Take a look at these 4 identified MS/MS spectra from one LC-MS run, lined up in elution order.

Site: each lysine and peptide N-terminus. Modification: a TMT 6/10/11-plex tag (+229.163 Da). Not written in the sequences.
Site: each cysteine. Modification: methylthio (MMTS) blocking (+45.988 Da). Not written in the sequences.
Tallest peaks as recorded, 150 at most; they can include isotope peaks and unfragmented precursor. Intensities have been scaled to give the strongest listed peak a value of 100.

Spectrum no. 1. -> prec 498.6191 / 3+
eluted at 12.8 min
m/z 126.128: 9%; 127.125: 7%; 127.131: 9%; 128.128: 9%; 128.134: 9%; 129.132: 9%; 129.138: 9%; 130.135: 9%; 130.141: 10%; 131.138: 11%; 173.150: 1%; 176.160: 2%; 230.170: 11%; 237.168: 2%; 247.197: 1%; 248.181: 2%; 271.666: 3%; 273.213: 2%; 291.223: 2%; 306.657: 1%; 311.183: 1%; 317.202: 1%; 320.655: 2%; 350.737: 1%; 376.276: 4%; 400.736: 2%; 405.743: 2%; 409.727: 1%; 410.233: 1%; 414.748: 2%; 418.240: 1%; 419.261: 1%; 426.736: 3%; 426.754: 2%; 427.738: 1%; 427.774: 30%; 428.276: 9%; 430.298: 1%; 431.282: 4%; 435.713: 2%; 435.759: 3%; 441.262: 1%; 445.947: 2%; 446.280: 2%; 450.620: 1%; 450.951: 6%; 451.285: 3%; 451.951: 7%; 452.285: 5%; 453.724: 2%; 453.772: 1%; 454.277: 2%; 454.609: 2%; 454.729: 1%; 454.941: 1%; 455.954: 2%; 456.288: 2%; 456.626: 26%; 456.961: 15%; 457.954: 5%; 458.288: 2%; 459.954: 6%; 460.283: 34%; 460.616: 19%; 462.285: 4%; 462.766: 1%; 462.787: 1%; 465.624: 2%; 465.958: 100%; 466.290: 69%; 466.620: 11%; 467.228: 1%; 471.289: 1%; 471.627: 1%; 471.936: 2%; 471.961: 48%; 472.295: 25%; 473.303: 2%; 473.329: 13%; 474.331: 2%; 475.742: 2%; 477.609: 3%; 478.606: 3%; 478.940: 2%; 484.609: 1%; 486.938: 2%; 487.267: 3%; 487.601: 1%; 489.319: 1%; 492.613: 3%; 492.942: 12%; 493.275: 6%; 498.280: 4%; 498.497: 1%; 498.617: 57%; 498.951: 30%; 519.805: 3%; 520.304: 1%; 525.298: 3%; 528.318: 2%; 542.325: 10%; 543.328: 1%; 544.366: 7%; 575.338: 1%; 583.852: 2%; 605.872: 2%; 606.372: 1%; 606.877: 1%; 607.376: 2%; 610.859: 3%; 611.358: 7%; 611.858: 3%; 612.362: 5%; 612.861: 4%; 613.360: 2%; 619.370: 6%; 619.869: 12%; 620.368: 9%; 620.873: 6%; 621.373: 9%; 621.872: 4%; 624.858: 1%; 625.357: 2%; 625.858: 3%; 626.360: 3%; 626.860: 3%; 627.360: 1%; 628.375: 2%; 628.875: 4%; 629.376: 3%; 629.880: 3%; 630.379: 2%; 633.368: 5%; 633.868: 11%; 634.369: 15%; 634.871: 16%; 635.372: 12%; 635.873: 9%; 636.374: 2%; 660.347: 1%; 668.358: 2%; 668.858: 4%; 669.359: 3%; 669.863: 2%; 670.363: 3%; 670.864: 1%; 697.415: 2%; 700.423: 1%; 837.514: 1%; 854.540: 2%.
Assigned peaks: 376.276 = y1 +K | 473.329 = y2 +P | 237.168 = y2++ | 544.366 = y3 +A | 350.737 = y4++ +R | 854.540 = y6 +PG | 427.774 = y6++ | 317.202 = b1 +S | 320.655 = b3++ +RS[+79.9663] | 475.742 = b6++ +PGR | 837.514 = y6-NH3 | 419.261 = y6-NH3++ | 462.285 = y7-H3PO4++ | 542.325 = b3-H3PO4 | 271.666 = b3-H3PO4++ | 426.754 = b6-H3PO4++ | 467.228 = b6-NH3++ | 465.958 = precursor-H3PO4+++ | 492.613 = precursor-H2O+++ | 492.942 = precursor-NH3+++ | 498.617 = precursor+++ | 311.183 = int PGR | 230.170 = whole tag | 126.128 = tag reporter | 127.125 = tag reporter | 127.131 = tag reporter | 128.128 = tag reporter | 128.134 = tag reporter | 129.132 = tag reporter | 129.138 = tag reporter | 130.135 = tag reporter | 130.141 = tag reporter | 131.138 = tag reporter | 428.276 = y6++ isotope | 462.787 = y7-H3PO4++ isotope | 466.290 = precursor-H3PO4+++ isotope | 474.331 = y2 isotope | 493.275 = precursor-NH3+++ isotope | 498.951 = precursor+++ isotope | 543.328 = b3-H3PO4 isotope
Proposed peptide: SRS[+79.9663]PGRAPK
P(correct): 0.98

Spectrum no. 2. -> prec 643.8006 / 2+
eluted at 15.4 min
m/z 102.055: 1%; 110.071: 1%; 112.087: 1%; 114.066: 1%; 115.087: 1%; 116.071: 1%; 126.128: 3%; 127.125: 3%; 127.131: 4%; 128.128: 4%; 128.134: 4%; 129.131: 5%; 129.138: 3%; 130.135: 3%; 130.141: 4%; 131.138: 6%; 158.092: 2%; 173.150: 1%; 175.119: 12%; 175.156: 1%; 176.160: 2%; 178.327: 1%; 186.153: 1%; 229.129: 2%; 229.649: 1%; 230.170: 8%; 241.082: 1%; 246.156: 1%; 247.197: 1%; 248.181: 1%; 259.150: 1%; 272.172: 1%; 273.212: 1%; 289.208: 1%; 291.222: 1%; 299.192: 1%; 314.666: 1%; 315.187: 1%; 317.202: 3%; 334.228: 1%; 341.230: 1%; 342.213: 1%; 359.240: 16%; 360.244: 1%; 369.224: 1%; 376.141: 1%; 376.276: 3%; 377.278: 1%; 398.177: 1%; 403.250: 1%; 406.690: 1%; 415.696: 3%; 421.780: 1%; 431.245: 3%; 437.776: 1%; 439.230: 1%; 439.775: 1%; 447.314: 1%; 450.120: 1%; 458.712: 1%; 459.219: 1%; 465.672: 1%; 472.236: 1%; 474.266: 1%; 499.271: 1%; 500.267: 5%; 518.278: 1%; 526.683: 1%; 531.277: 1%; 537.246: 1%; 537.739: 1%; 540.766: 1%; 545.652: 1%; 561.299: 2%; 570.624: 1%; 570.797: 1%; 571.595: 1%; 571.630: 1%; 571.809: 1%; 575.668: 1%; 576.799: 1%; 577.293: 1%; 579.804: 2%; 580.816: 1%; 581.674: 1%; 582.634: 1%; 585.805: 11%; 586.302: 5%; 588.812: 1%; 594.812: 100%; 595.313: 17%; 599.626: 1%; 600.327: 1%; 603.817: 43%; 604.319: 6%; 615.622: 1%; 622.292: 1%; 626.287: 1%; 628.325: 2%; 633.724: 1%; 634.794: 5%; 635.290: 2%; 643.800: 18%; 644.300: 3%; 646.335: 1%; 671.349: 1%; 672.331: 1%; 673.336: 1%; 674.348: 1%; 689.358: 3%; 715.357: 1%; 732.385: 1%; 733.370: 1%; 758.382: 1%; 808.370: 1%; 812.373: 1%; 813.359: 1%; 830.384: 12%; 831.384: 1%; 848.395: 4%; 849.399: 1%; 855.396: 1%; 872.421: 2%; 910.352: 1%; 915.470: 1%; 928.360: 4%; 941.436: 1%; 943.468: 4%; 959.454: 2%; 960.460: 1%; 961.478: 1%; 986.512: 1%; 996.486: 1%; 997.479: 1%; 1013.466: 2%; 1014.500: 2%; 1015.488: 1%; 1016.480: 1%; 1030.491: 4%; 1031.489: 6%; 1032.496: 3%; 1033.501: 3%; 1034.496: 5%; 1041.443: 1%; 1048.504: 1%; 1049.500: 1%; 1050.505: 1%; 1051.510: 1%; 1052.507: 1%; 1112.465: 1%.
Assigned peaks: 175.119 = y1 +R | 246.156 = y2 +A | 359.240 = y3 +L | 474.266 = y4 +D | 561.299 = y5 +S | 689.358 = y6 +Q | 317.202 = b1 +S | 431.245 = b2 +N | 928.360 = b6 | 1041.443 = b7 +L | 158.092 = y1-NH3 | 229.129 = y2-NH3 | 341.230 = y3-H2O | 342.213 = y3-NH3 | 671.349 = y6-H2O | 672.331 = y6-NH3 | 758.382 = y7-H3PO4 | 872.421 = y8-H3PO4 | 500.267 = b3-H3PO4 | 628.325 = b4-H3PO4 | 715.357 = b5-H3PO4 | 830.384 = b6-H3PO4 | 910.352 = b6-H2O | 943.468 = b7-H3PO4 | 1014.500 = b8-H3PO4 | 289.208 = a1 | 403.250 = a2 | 594.812 = precursor-H3PO4++ | 634.794 = precursor-H2O++ | 643.800 = precursor++ | 112.087 = immonium R-NH3 | 230.170 = whole tag | 126.128 = tag reporter | 127.125 = tag reporter | 127.131 = tag reporter | 128.128 = tag reporter | 128.134 = tag reporter | 129.131 = tag reporter | 129.138 = tag reporter | 130.135 = tag reporter | 130.141 = tag reporter | 131.138 = tag reporter | 360.244 = y3 isotope | 595.313 = precursor-H3PO4++ isotope | 644.300 = precursor++ isotope | 673.336 = y6-NH3 isotope | 831.384 = b6-H3PO4 isotope
Proposed peptide: SNS[+79.9663]QSDLAR
P(correct): 0.99

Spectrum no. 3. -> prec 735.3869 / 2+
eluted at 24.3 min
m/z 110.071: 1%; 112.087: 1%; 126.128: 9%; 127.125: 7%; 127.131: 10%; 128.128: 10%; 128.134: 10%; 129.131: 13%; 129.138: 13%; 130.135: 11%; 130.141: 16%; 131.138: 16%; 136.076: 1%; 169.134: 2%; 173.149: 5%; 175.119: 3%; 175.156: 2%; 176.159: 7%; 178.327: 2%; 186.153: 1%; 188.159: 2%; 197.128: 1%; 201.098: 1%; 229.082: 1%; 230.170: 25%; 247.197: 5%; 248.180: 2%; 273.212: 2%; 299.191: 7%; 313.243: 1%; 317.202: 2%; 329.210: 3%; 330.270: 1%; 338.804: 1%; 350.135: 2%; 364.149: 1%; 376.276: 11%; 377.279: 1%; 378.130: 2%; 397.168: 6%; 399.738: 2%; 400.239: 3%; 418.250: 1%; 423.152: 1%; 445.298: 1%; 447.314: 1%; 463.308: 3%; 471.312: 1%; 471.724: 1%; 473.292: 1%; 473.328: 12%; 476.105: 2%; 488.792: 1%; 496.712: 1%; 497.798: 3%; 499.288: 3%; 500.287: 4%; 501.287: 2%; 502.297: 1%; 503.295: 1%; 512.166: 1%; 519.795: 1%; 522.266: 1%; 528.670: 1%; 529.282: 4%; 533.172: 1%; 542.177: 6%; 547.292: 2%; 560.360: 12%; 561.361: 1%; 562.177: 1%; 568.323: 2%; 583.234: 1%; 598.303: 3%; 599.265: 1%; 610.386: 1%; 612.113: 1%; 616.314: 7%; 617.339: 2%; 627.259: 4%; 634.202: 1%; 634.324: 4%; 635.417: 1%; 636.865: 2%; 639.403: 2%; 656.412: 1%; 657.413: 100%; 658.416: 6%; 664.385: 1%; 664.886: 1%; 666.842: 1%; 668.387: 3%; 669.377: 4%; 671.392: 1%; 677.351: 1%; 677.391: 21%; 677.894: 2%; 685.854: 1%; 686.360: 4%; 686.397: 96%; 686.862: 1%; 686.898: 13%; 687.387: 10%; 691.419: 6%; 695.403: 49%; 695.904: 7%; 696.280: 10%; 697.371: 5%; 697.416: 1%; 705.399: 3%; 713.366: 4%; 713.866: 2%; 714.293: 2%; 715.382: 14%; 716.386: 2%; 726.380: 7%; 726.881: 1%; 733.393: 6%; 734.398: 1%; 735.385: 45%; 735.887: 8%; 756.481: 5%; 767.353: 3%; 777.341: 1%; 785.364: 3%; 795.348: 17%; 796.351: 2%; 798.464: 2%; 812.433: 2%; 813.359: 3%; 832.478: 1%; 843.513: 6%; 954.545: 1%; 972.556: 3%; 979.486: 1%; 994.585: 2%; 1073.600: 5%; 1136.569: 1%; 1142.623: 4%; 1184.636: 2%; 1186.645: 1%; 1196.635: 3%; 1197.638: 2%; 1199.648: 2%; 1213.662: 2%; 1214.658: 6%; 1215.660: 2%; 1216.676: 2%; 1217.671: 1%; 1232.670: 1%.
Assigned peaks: 376.276 = y1 +K | 463.308 = y2 +S | 560.360 = y3 +P | 657.413 = y4 +P | 329.210 = y4++ | 756.481 = y5 +V | 843.513 = y6 +S | 972.556 = y7 +E | 1073.600 = y8 +T | 397.168 = b1 +S[+79.9663] | 627.259 = b3 +TE | 714.293 = b4 +S | 813.359 = b5 +V | 445.298 = y2-H2O | 639.403 = y4-H2O | 954.545 = y7-H2O | 400.239 = b2-H3PO4 | 529.282 = b3-H3PO4 | 616.314 = b4-H3PO4 | 696.280 = b4-H2O | 715.382 = b5-H3PO4 | 795.348 = b5-H2O | 812.433 = b6-H3PO4 | 599.265 = a3 | 785.364 = a5 | 686.397 = precursor-H3PO4++ | 726.380 = precursor-H2O++ | 735.385 = precursor++ | 169.134 = int VP-CO | 197.128 = int VP | 230.170 = whole tag | 126.128 = tag reporter | 127.125 = tag reporter | 127.131 = tag reporter | 128.128 = tag reporter | 128.134 = tag reporter | 129.131 = tag reporter | 129.138 = tag reporter | 130.135 = tag reporter | 130.141 = tag reporter | 131.138 = tag reporter | 377.279 = y1 isotope | 561.361 = y3 isotope | 658.416 = y4 isotope | 686.898 = precursor-H3PO4++ isotope | 716.386 = b5-H3PO4 isotope | 726.881 = precursor-H2O++ isotope | 735.887 = precursor++ isotope | 796.351 = b5-H2O isotope
Proposed peptide: S[+79.9663]TESVPPSK
P(correct): 0.98

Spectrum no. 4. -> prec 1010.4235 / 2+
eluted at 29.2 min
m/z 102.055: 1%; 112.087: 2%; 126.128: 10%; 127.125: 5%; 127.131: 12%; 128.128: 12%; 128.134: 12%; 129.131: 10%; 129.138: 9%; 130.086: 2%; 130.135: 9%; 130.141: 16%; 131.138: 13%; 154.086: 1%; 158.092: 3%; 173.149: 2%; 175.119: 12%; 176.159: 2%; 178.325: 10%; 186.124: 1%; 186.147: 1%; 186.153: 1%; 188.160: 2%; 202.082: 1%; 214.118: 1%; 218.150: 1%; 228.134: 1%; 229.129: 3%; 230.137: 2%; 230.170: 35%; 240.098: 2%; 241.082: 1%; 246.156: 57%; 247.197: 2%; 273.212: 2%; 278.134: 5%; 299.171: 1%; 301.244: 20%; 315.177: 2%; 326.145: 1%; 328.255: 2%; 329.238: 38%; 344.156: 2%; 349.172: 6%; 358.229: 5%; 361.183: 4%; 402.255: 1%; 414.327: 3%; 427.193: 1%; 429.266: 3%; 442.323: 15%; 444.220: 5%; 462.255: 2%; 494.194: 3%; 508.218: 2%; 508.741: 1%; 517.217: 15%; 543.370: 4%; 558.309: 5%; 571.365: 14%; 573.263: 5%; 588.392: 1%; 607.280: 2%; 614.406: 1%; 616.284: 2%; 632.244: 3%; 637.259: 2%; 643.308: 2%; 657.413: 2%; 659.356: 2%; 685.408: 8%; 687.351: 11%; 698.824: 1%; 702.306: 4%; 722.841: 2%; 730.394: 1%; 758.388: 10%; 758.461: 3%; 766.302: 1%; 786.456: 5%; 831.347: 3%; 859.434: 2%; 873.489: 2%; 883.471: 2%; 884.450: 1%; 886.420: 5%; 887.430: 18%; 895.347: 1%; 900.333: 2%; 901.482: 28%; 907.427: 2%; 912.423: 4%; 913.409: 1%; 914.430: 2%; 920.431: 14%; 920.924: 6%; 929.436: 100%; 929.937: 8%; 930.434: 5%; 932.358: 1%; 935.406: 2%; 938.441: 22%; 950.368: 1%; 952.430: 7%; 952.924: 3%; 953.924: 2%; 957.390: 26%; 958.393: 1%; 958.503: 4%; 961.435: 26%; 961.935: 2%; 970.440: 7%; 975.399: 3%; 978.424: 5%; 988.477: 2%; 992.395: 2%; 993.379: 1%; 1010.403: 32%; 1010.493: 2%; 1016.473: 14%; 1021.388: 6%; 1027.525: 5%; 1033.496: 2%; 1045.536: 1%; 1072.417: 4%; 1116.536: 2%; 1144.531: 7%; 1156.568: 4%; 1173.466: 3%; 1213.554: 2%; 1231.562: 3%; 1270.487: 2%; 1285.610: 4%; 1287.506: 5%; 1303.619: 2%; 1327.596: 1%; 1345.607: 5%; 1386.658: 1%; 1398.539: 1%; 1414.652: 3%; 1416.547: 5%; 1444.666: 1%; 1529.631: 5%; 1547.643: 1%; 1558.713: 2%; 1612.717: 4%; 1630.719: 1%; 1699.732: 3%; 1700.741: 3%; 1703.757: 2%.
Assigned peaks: 175.119 = y1 +R | 246.156 = y2 +A | 361.183 = y3 +D | 508.218 = y4 +M[+15.9949] | 637.259 = y5 +E | 766.302 = y6 +E | 895.347 = y7 +E | 329.238 = b1 +V | 442.323 = b2 +I | 571.365 = b3 +E | 685.408 = b4 +N | 786.456 = b5 +T | 901.482 = b6 +D | 958.503 = b7 +G | 158.092 = y1-NH3 | 229.129 = y2-NH3 | 344.156 = y3-NH3 | 444.220 = y4-CH4SO | 573.263 = y5-CH4SO | 702.306 = y6-CH4SO | 831.347 = y7-CH4SO | 1021.388 = y9-H3PO4 | 883.471 = b6-H2O | 884.450 = b6-NH3 | 1027.525 = b8-H3PO4 | 1156.568 = b9-H3PO4 | 1285.610 = b10-H3PO4 | 1414.652 = b11-H3PO4 | 301.244 = a1 | 414.327 = a2 | 543.370 = a3 | 657.413 = a4 | 758.461 = a5 | 873.489 = a6 | 961.435 = precursor-H3PO4++ | 978.424 = precursor-CH4SO++ | 102.055 = immonium E | 112.087 = immonium R-NH3 | 230.170 = whole tag | 126.128 = tag reporter | 127.125 = tag reporter | 127.131 = tag reporter | 128.128 = tag reporter | 128.134 = tag reporter | 129.131 = tag reporter | 129.138 = tag reporter | 130.135 = tag reporter | 130.141 = tag reporter | 131.138 = tag reporter | 961.935 = precursor-H3PO4++ isotope
Proposed peptide: VIENTDGS[+79.9663]EEEM[+15.9949]DAR
P(correct): 0.99

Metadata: Source organism: Mus musculus. The study asks how the natural compound Corylin delays aging in mice, using proteome, phosphoproteome and lysine acetylome profiling of quadriceps, kidney and liver from male and female mice. Young, aged, and aged Corylin-treated mice are compared, with samples multiplexed by TMT 10-plex labeling alongside a pooled reference channel. These runs are the phosphoproteome part. The sample: strain: C57BL/6J; material: quadriceps muscle; extract: TiO2 phosphopeptide enrichment (acetyl-lysine flow-through); sex: male; mixed groups: young, aged, aged + Corylin, pooled reference. The protein sample was treated with trypsin for digestion. Recorded on Orbitrap Fusion Lumos.